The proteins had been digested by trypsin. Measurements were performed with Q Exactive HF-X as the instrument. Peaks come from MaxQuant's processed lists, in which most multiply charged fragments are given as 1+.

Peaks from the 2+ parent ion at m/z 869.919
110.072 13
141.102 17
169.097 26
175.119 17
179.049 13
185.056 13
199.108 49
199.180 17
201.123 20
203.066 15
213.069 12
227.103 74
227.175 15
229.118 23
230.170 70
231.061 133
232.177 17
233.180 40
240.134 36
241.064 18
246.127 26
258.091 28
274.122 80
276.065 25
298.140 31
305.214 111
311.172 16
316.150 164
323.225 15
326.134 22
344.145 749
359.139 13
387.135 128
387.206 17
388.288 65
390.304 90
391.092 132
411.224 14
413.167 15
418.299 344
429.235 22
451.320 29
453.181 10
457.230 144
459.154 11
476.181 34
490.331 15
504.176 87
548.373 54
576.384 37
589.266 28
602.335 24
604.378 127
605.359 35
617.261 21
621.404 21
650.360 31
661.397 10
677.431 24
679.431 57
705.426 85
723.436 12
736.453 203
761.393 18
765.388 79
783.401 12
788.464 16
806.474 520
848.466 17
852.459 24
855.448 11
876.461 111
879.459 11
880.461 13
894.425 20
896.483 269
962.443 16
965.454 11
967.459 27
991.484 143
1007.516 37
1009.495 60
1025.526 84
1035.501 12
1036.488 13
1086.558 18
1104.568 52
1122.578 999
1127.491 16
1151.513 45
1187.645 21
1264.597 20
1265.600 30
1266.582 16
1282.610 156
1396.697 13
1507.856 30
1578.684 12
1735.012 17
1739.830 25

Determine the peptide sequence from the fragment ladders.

Converting the precursor at m/z 869.919 (2+) to neutral mass gives 1737.823 Da.

y series, C-terminal residue first, counted from water plus a proton (19.018):
y? 679.431: +660.413 = residues left unassigned
y? 736.453: +57.022 = G
y? 896.483: +160.030 = C(+57.02)
y? 1025.526: +129.043 = E
y? 1122.578: +97.052 = P
y? 1282.610: +160.032 = C(+57.02)
The gap from the last y ion to the whole peptide (MH+) is 456.22, which corresponds to residues left unassigned

b ions, from the N-terminus, starting at a proton (1.007):
b2 231.061: +230.054 = tentatively D + D
b3 344.145: +113.084 = L/I
b4 457.230: +113.085 = L/I
b5 617.261: +160.031 = C(+57.02)

Combined: <gap 230.054>LLC(cam)PEC(cam)G<gap 660.413>. These steps give only the mass of each gap. I and L are not distinguished.

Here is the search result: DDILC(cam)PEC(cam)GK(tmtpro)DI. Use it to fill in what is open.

The gap of 230.054 is DD, calculated 230.054.
The gap of 660.413 is K(tmtpro)DI, calculated 660.413.
Calculated mass 1737.824 Da; observed 1737.823 Da.

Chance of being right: 99%
Peak annotations: y3 (679.431); y4 (736.453); y5 (896.483); y6 (1025.526); y7 (1122.578); y8 (1282.610); b2 (231.061); b3 (344.145); b4 (457.230); b5 (617.261); y2-H2O (229.118); y5-NH3 (879.459); y6-H2O (1007.516); y7-H2O (1104.568); y8-H2O (1264.597); b3-H2O (326.134); a2 (203.066); a3 (316.150); a4 (429.235); a5 (589.266); int PE-CO (199.108); int IL-CO (199.180); int PE (227.103); int IL (227.175); int LC(cam)-CO (246.127); int C(cam)P (258.091); int LC(cam) (274.122); int C(cam)PE (387.135); int ILC(cam) (387.206); int GK(tmtpro) (490.331); int GK(tmtpro)D (605.359); int C(cam)GK(tmtpro) (650.360); int C(cam)GK(tmtpro)D (765.388); int PEC(cam)GK(tmtpro) (876.461); int PEC(cam)GK(tmtpro)D (991.484); intact tag (305.214); y5-NH3 isotope (880.461); y8-H2O isotope (1265.600)